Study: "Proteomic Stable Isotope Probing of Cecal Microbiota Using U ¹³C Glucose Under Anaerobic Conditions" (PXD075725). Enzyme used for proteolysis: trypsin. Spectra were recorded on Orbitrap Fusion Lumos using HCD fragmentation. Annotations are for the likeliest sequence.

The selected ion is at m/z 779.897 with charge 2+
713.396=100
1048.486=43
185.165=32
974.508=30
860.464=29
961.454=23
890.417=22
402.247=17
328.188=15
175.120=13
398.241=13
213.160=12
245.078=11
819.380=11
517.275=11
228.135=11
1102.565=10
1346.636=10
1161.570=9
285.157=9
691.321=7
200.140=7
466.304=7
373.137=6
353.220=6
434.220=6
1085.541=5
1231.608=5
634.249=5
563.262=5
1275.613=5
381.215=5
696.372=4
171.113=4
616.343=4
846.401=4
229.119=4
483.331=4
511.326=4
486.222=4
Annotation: 175.120 is y1; 402.247 is y3; 517.275 is y4; 616.343 is y5; 713.396 is y6; 860.464 is y7; 974.508 is y8; 1102.565 is y9; 1231.608 is y10; 1346.636 is y11; 213.160 is b2; 328.188 is b3; 846.401 is b7; 696.372 is y6-17; 1085.541 is y9-17; 185.165 is a2; 200.140 is int. NL-28; 228.135 is int. NL; 229.119 is int. LD; 245.078 is int. DE; 373.137 is int. DEQ; 486.222 is int. LDEQ
ID: VLDEQNFPVDNLR
Match probability: 99%
Modifications: none
Chemical formula: C68H107N19O23
Theoretical neutral mass: 1557.7787 Da
Precursor neutral mass: 1557.779 Da
Residues whose order the peaks leave open: V1-L2, N11-L12